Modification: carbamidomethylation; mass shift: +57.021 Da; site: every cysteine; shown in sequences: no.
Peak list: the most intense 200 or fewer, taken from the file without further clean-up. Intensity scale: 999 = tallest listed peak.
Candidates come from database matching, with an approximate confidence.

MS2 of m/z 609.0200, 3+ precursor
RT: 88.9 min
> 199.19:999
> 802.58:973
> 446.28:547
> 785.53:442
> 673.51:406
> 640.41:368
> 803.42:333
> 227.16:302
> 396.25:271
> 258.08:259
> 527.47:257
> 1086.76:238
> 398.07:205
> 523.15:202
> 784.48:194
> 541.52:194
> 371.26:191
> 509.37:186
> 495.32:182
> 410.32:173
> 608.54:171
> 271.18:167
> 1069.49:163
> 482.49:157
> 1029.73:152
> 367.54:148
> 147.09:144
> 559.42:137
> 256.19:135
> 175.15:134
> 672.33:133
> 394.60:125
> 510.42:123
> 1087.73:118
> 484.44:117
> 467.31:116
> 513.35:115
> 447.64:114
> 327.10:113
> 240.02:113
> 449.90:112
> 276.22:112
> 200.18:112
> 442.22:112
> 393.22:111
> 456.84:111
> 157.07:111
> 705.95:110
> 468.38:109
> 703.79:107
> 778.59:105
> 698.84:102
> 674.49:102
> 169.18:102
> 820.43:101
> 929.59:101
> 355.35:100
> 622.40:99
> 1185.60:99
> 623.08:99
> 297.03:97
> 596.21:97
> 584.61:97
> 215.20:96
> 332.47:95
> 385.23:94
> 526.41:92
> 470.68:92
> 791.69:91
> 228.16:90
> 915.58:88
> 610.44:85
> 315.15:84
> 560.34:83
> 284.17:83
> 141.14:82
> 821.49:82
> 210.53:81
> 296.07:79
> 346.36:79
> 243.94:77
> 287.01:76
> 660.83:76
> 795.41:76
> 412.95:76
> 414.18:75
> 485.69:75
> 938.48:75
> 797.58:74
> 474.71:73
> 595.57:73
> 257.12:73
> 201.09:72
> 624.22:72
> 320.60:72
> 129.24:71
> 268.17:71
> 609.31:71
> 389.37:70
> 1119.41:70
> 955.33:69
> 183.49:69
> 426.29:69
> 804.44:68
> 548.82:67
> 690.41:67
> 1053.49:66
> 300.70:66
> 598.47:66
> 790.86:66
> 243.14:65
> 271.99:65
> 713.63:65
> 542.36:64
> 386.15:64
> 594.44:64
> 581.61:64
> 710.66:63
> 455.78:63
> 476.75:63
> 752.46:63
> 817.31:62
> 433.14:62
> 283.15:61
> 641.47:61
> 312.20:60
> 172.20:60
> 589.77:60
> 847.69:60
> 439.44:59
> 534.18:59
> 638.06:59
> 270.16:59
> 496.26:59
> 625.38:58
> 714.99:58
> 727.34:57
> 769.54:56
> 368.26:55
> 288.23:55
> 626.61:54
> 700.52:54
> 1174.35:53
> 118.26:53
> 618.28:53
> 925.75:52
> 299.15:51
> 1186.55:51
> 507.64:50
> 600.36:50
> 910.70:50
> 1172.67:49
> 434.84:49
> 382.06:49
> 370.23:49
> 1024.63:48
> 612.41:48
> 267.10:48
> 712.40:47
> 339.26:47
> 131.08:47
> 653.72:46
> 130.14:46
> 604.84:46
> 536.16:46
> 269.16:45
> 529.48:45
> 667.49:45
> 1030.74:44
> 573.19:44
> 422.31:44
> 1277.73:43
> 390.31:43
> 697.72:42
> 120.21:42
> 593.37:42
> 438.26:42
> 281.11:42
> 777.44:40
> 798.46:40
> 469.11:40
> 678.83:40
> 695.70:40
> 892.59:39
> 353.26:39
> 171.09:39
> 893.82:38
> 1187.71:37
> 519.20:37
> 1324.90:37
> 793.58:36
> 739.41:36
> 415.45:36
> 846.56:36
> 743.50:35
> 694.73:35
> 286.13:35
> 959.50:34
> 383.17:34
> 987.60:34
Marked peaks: 147.09 y1 | 199.19 a2 | 227.16 b2 | 276.22 y2 | 371.26 y3-H2O | 385.23 b4 | 389.37 y3 | 446.28 y4 | 484.44 b5 | 541.52 b6 | 542.36 b6 13C | 559.42 y5 | 640.41 b7 | 641.47 b7 13C | 673.51 y6 | 674.49 y6 13C | 784.48 y7-H2O | 785.53 y7-NH3 | 802.58 y7 | 803.42 y7 13C | 910.70 b10 | 915.58 y8 | 1029.73 y9 | 1030.74 y9 13C | 1086.76 y10 | 1087.73 y10 13C | 1185.60 y11 | 1186.55 y11 13C
Candidate: LISAVGVVGNIENLGLEK
Certainty: 0.99
Mods: none | Molecular formula: C81H141N21O26 | Precursor error: +1.4 ppm | Matched intensity: 33% | Observed mass: 1824.038 Da | Stretches of unproven order: S3-A4

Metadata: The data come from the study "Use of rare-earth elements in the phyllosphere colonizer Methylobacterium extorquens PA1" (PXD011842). Biological source: Methylorubrum extorquens PA1. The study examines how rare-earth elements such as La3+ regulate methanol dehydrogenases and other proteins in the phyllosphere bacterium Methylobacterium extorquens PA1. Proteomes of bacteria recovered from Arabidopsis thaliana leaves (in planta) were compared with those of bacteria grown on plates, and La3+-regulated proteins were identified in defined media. Experimental condition: strain: PA1; material: bacterial cells. Peptides were generated by digestion with trypsin. The measurements used Orbitrap Fusion as the mass spectrometer and HCD for fragmentation. Fragment m/z values are accurate only to about 0.5.